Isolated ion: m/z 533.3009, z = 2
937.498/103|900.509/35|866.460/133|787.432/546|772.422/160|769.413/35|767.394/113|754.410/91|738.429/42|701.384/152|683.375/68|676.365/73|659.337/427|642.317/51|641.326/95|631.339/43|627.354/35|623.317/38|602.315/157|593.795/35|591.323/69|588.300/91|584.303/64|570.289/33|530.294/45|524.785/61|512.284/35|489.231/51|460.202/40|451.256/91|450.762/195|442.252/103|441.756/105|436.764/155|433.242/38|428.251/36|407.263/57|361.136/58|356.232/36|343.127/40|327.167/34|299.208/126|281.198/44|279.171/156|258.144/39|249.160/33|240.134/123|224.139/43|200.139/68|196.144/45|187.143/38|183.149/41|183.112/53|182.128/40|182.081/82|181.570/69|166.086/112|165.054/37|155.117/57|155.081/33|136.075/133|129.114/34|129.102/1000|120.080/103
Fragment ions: 120.080 (imm F); 166.086 (y1); 182.128 (b2-H2O); 183.112 (b2-NH3); 200.139 (b2); 240.134 (int(EK-H2O)); 258.144 (int(EK)); 279.171 (y2); 281.198 (b3-H2O); 299.208 (b3); 356.232 (b4); 361.136 (int(GSSE)); 407.263 (y3); 441.756 (b9-H2O^2); 442.252 (b9-NH3^2); 450.762 (b9^2); 512.284 (b6-H2O); 524.785 (precursor-NH3^2); 530.294 (b6); 631.339 (a7); 641.326 (b7-H2O); 642.317 (b7-NH3); 659.337 (b7); 767.394 (y7); 769.413 (b8-H2O); 787.432 (b8); 866.460 (y8); 900.509 (b9); 937.498 (y9)
Putative IDs:
1. KAVGSSEKIF (near certain)
Mods: none | Error: +0.6 ppm | Explained intensity: 49% | Bond coverage: 8 of 9 | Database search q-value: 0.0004 | Source protein: Antigen peptide transporter 1 (TAP1, Q03518) | Taxon: Homo sapiens | Observed mass: 1064.587 Da | Residues the ladder does not order: none

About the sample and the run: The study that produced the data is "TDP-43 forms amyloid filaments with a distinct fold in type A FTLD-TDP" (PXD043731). This sample is of Homo sapiens origin. Protease: chymotrypsin. Instrument: Orbitrap Eclipse (fragmentation by HCD).